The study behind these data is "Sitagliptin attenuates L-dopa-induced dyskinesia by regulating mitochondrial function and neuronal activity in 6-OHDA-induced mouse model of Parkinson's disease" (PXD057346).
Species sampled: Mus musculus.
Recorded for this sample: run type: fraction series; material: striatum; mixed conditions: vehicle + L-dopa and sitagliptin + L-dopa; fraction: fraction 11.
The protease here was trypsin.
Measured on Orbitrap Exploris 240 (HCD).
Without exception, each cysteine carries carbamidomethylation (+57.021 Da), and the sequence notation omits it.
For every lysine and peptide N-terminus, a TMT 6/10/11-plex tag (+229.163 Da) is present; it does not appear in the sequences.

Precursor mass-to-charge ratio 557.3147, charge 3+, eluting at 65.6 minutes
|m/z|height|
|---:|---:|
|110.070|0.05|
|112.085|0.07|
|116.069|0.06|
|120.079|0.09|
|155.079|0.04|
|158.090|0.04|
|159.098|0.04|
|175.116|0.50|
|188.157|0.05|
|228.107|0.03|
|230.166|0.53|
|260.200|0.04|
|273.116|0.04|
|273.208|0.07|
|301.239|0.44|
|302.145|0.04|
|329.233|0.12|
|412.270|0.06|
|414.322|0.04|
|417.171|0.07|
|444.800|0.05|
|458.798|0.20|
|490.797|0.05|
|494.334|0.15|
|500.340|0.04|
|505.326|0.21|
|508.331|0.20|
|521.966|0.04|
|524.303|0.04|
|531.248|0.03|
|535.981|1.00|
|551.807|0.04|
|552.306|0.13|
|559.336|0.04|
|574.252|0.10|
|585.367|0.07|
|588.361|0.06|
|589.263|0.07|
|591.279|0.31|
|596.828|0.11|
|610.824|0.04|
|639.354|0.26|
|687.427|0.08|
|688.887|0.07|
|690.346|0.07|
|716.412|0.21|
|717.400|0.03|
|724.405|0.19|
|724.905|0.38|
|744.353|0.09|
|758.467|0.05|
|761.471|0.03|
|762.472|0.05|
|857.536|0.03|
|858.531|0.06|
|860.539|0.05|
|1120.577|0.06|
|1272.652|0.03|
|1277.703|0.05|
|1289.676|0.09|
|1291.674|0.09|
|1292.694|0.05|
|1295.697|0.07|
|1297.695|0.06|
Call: VM[Oxidation]FKVPGFDR (high, 99%)
PTMs: oxidation on M2; Calculated mass: 1668.9427 Da; Precursor mass error: -12.2 ppm; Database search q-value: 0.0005; Source protein: Acyl-coenzyme A thioesterase 13 (Acot13, Q9CQR4); Taxon: Mus musculus; Measured neutral mass: 1668.922 Da; Order not fixed by the main ion series: M2-F3, P6-D9
Peak annotations:
ion	m/z
imm(R-NH3)	112.085
imm(F)	120.079
y1-NH3	158.090
y1	175.116
tag ion	230.166
y2-NH3	273.116
a1	301.239
internal PGF	302.145
b1	329.233
b2-CH4SO	412.270
internal PGFD	417.171
b4++	490.797
y7++	524.303
precursor-CH4SO+++	535.981
b3-CH4SO	559.336
y5-NH3	574.252
y5	591.279
y6	690.346
y9-CH4SO	1277.703